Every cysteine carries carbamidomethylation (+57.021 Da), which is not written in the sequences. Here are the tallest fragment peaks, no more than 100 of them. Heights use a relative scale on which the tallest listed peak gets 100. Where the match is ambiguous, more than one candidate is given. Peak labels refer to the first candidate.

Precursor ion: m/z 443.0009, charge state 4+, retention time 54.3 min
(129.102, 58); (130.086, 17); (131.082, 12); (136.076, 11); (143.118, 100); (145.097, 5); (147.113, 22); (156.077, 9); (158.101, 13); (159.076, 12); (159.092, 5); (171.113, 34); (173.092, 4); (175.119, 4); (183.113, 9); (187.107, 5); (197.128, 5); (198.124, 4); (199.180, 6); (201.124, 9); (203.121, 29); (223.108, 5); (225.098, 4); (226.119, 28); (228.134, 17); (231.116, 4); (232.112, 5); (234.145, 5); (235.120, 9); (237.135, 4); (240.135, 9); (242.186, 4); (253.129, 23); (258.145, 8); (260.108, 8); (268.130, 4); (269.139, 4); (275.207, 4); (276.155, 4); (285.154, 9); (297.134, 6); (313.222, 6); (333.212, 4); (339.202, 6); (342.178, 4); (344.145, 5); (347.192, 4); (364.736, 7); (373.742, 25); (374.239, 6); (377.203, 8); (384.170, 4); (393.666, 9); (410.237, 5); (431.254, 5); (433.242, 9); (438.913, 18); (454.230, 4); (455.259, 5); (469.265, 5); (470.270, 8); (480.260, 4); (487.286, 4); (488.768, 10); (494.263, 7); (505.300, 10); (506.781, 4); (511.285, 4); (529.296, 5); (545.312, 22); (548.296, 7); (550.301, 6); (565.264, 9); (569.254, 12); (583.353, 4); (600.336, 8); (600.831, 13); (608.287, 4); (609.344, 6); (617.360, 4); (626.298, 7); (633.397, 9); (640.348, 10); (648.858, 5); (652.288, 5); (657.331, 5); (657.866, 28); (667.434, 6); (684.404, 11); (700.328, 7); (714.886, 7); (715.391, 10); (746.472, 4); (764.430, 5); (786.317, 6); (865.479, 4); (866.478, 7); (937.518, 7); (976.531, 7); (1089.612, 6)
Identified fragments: y(1) +K at 147.113; y(2) +E at 276.155; y(3) +T at 377.203; y(4) +K at 505.300; y(5) +K at 633.397; y(6) +I at 746.472; y(6)++ at 373.742; y(7)++ +D at 431.254; y(8) +D at 976.531; y(8)++ at 488.768; y(9) +I at 1089.612; y(9)++ at 545.312; y(10)++ +Q at 609.344; y(11)++ +P at 657.866; y(11)+++ at 438.913; y(12)++ +N at 714.886; b(2) +AV at 171.113; b(3) +G at 228.134; b(5) +LN at 455.259; y(1)-H2O at 129.102; y(1)-NH3 at 130.086; y(2)-H2O at 258.145; y(4)-H2O at 487.286; y(6)-H2O++ at 364.736; y(8)-NH3++ at 480.260; y(10)-H2O++ at 600.336; y(10)-NH3++ at 600.831; y(11)-H2O++ at 648.858; a(2) at 143.118; internal PQ-CO at 198.124; internal PQ at 226.119; internal IK at 242.186; internal GLN at 285.154; internal PQI at 339.202; internal IDD at 344.145; internal PQID at 454.230; internal PQIDD at 569.254; y(12)++ M+1 at 715.391
Candidates, best first:
1. AVGLNPQIDDIKKTEK	almost certain, 99%
Mods: none; Theoretical neutral mass: 1767.9731 Da; Error: +0.8 ppm; Intensity explained: 56%; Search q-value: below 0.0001; From protein: EF-hand domain-containing protein (NEMVEDRAFT_v1g160631, A7RMQ1); Protein positions: 38-53; Protein's organism: Nematostella vectensis

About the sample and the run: The origin of the sample is Nematostella vectensis. The digestion used trypsin. MS/MS on Q Exactive, fragmentation by HCD.